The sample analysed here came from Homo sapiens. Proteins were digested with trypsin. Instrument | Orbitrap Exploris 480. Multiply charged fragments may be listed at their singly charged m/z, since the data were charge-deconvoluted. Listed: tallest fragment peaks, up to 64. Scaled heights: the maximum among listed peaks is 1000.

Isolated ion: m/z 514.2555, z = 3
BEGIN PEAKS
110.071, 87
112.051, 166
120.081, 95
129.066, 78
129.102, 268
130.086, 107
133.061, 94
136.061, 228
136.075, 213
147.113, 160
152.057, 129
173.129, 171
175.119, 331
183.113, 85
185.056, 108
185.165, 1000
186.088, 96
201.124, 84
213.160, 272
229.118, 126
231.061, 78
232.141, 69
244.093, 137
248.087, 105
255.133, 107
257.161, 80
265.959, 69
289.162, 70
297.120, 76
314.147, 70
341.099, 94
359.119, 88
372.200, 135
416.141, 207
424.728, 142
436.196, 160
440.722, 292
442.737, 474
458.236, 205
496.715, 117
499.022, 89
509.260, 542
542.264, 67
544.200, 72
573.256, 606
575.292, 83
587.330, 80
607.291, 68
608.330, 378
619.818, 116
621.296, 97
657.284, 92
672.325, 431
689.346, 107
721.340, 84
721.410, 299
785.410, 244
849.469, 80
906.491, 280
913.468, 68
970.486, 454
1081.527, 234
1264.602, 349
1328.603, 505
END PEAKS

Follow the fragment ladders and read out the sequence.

In neutral form, the 3+ precursor at m/z 514.2555 has a mass of 1539.745 Da.

y fragments, read from the C-terminus, starting with one water and one proton (19.018):
y1 175.119: +156.101 = R
y2 289.162: +114.043 = N
y3 436.196: +147.034 = M(+15.99)
y4 573.256: +137.060 = H
y5 672.325: +99.069 = V
y6 785.410: +113.085 = L/I
y7 913.468: +128.058 = Q
y8 970.486: +57.018 = G
y? 1328.603: +358.117 = a gap, left open
Taking the last y ion from MH+ leaves 212.15 = perhaps L/I + V (order unknown)

What the steps support is (212.15 Da)(358.117 Da)GQLVHM(ox)NR; they leave the rest open. Leu and Ile weigh the same, so both are written L.

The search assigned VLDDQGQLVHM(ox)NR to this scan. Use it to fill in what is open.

212.15: VL, 212.152 by calculation
358.117: DDQ, 358.112 by calculation
Peptide mass: 1539.746 Da (calculated).

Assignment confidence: very high
Peak identities: y1 at 175.119, y2 at 289.162, y3 at 436.196, y4 at 573.256, y5 at 672.325, y6 at 785.410, y7 at 913.468, y8 at 970.486, y10^2+ at 607.291, y11 at 1328.603, y12^2+ at 721.340, b2 at 213.160, y3-CH4SO at 372.200, y4-CH4SO at 509.260, y5-CH4SO at 608.330, y6-CH4SO at 721.410, y7-CH4SO at 849.469, y8-CH4SO at 906.491, y9-NH3 at 1081.527, y10-CH4SO^2+ at 575.292, y11-CH4SO at 1264.602, y12-CH4SO^2+ at 689.346, a2 at 185.165, int. QGQ at 314.147, int. DDQ at 359.119, int. DDQG at 416.141, immonium H at 110.071